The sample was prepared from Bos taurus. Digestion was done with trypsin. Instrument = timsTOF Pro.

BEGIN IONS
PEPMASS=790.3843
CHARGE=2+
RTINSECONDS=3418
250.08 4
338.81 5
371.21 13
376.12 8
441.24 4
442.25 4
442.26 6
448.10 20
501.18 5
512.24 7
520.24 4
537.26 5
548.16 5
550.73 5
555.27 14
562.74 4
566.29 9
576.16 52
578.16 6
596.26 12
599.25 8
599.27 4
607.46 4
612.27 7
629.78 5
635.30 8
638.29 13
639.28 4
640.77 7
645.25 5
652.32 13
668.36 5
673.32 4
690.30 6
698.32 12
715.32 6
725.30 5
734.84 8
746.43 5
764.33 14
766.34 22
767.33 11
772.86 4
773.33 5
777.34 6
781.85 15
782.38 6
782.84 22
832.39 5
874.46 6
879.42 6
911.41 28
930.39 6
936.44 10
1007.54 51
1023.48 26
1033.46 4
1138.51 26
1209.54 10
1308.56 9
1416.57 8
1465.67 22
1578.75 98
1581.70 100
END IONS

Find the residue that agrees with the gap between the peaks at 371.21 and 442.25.
Gap of 71.04 observed, consistent with residue mass 71.04 for alanine (A).

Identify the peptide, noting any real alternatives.
ALWADSGIQNAYDR [fairly high, 90%]

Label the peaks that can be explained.
* 371.21 = b3
* 442.25 = b4
* 512.24 = y9++
* 596.26 = y11-H2O++
* 638.29 = y5
* 698.32 = y12++
* 766.34 = y6
* 879.42 = y7
* 936.44 = y8
* 1023.48 = y9
* 1138.51 = y10
* 1209.54 = y11

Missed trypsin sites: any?
Missed cleavages: none.